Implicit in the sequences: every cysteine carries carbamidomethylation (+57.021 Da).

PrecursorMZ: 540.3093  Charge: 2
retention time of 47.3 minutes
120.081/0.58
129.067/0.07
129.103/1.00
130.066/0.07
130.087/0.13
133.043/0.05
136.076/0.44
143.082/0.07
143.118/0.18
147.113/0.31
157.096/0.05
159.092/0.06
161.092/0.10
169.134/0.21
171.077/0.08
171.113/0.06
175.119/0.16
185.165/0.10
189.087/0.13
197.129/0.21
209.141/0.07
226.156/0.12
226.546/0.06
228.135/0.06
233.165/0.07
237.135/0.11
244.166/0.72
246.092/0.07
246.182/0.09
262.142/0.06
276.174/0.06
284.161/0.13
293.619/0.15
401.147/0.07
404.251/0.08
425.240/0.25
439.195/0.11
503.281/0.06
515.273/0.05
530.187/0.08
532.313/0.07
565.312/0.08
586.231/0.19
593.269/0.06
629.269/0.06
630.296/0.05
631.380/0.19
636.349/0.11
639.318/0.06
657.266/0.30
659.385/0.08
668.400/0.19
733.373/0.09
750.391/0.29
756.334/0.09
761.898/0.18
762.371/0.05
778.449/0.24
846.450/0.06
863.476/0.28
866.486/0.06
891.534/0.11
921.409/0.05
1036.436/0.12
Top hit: STLFVQSAVK - confident, 99%
Molecular formula: C49H82N12O15
Precursor error: +1.7 ppm
Cleavages seen: 7 of 9
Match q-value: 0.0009
From protein: Tryptophan--tRNA ligase (Ferpe_1523, H9UDJ8)
Position in protein: 74-83
Order not shown by the fragments: S1-T2, S7-A8
Identified fragments: 120.08 [imm. F], 129.10 [y1-H2O], 130.09 [y1-NH3], 147.11 [y1], 161.09 [a2], 171.08 [b2-H2O], 189.09 [b2], 246.18 [y2], 284.16 [b3-H2O], 404.25 [y4], 532.31 [y5], 631.38 [y6], 778.45 [y7], 891.53 [y8]
Likely co-fragmented peptide: HVSDM[+15.9949]AVLNANYLR (3+, m/z 540.27): 175.12 [y1], 237.14 [b2], 439.20 [b4], 565.31 [y4], 586.23 [b5], 636.35 [y5], 657.27 [b6], 750.39 [y6], 756.33 [b7], 863.48 [y7]

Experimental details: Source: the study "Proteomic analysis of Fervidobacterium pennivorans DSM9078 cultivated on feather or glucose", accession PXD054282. Taxon: Fervidobacterium pennivorans DSM 9078. The sample was digested using trypsin. Recorded on Orbitrap Exploris 480.